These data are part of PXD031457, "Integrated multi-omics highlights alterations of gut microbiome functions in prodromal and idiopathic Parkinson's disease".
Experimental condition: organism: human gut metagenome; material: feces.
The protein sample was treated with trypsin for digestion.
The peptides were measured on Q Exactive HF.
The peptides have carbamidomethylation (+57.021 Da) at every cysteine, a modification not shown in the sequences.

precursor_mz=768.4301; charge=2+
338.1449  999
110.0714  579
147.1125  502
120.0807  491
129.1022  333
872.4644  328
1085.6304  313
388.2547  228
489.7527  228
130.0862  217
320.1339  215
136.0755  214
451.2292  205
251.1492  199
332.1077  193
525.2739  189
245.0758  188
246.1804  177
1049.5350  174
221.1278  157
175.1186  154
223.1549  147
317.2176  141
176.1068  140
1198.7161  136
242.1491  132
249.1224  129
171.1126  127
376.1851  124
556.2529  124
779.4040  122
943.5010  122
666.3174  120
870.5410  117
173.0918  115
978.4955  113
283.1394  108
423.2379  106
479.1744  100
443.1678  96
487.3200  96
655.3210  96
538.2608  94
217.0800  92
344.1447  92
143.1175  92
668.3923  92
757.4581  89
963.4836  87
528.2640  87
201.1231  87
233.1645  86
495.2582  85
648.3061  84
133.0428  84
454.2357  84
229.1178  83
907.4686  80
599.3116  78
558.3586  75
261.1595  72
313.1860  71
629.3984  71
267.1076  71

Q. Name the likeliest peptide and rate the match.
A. AEHLSQIQAAVAAVK (prob. 99%)

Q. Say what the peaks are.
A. 338.14 b3, 110.07 imm(H), 147.11 y1, 129.10 y1-H2O, 1085.63 y11, 388.25 y4, 489.75 b9^2, 130.09 y1-NH3, 320.13 b3-H2O, 451.23 b4, 251.15 int. HL, 525.27 b10^2, 246.18 y2, 1049.54 b10, 223.15 int. HL-CO, 317.22 y3, 1198.72 y12, 242.15 int. QI, 171.11 int. AV, 779.40 b7, 666.32 b6, 870.54 y9, 173.09 a2, 978.50 b9, 487.32 y5, 538.26 b5, 143.12 int. AV-CO, 668.39 y13^2, 757.46 y8, 201.12 int. LS, 648.31 b6-H2O, 454.24 b8^2, 907.47 b8, 558.36 y6, 313.19 int. IQA, 629.40 y7, 267.11 int. EH

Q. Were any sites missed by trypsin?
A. No missed sites.

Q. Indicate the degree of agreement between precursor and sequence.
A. Error -0.7 ppm vs. calculated m/z 768.4306.

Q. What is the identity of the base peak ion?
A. At m/z 338.1449: b3, corresponding to the first 3 residues (AEH), charge 1+.